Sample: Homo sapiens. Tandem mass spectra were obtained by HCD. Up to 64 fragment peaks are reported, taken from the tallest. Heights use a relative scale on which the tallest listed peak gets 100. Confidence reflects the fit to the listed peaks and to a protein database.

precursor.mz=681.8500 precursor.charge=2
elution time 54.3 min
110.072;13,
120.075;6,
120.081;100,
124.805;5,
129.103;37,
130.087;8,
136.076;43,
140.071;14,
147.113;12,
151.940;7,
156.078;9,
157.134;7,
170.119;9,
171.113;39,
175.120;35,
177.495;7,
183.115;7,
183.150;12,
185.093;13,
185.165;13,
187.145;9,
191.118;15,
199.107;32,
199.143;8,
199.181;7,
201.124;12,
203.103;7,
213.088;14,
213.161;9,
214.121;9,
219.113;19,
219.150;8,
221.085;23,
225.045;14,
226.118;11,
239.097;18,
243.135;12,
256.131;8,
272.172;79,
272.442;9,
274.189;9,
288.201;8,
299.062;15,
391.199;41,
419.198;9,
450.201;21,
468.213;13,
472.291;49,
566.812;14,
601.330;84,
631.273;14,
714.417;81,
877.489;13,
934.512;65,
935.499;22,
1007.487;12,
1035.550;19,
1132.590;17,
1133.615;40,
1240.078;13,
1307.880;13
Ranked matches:
- ETPTGYIESLPR 99%
Modifications: none; Molecular formula: C60H95N15O21; Calculated mass: 1361.6827 Da; Precursor mass error: +2.0 ppm; Species: Homo sapiens; Residues whose order the peaks leave open: E1-T2, S9-L10
Ion assignments:
y1 175.120
y2 272.172
y4 472.291
y5 601.330
y6 714.417
y7 877.489
y8 934.512
y9 1035.550
y10 1132.590
y10++ 566.812
b2-H2O 213.088
b5-H2O 468.213
b6-H2O 631.273
a2 203.103
int(TP-CO) 171.113
int(SL-H2O) 183.115
int(TP) 199.107
int(SL) 201.124
int(IE) 243.135
int(PTG) 256.131
immonium Y 136.076